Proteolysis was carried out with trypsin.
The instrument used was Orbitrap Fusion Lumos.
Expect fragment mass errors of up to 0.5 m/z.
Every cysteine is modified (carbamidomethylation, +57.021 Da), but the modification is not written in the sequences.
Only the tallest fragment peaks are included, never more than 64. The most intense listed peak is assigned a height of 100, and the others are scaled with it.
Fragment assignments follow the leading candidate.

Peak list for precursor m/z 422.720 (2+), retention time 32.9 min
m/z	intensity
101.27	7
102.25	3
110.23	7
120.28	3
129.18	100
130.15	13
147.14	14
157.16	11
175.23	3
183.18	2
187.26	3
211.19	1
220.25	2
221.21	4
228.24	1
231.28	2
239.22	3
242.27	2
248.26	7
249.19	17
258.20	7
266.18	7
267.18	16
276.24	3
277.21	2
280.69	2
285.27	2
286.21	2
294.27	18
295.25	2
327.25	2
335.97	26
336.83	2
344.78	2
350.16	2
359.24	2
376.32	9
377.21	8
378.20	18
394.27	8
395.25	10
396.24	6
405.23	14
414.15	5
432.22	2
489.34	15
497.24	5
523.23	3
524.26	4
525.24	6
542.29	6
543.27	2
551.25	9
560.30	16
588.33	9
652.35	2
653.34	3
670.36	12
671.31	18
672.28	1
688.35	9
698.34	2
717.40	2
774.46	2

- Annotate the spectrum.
  - 110.23: H immonium
- 129.18: a2
- 147.14: y1
- 157.16: b2
- 267.18: b3-H2O
- 285.27: b3
- 294.27: y2
- 344.78: y5(2+)
- 405.23: b4-NH3 or y3-H2O
- 542.29: y4-H2O
- 551.25: b5
- 560.30: y4
- 670.36: y5-H2O or a6
- 671.31: y5-NH3
- 672.28: y5-NH3 isotope
- 688.35: y5
- 698.34: b6

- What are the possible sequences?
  {"GVQHEFK": "probable"}